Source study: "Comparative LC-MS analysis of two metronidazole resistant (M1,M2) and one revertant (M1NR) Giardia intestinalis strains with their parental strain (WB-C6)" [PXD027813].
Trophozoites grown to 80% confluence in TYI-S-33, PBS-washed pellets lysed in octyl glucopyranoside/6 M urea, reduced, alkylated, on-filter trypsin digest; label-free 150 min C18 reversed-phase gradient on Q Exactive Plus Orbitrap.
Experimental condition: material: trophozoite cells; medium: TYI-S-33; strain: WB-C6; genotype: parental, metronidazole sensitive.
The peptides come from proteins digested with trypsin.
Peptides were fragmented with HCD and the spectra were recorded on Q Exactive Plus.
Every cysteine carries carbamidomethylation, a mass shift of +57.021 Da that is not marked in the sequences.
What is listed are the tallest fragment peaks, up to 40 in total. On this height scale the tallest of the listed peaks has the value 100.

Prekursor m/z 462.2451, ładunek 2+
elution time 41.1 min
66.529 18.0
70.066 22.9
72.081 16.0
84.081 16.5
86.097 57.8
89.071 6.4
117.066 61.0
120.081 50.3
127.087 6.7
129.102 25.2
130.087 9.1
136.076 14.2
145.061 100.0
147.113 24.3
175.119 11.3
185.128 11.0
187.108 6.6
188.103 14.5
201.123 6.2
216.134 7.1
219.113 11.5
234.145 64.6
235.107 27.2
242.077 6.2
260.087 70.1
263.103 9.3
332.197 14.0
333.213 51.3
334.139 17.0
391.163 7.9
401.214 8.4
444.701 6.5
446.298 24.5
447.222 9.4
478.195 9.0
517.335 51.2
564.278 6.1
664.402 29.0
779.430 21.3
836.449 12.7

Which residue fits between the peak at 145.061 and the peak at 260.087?
The two peaks differ by 115.026; this matches aspartate (D), residue mass 115.027.

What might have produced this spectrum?
SGDFAIVSK (0.99)

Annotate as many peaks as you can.
72.081 V immonium | 84.081 K-NH3 immonium | 86.097 L/I immonium | 117.066 a(2) | 120.081 F immonium | 129.102 y(1)-H2O | 130.087 y(1)-NH3 | 145.061 b(2) | 147.113 y(1) | 185.128 AI internal | 187.108 VS internal | 216.134 y(2)-H2O | 219.113 FA internal | 234.145 y(2) | 235.107 DF-CO internal | 242.077 b(3)-H2O | 260.087 b(3) | 263.103 DF internal | 332.197 FAI internal | 333.213 y(3) | 334.139 DFA internal | 391.163 GDFA internal | 446.298 y(4) | 447.222 DFAI internal | 478.195 b(5) | 517.335 y(5) | 664.402 y(6) | 779.430 y(7) | 836.449 y(8)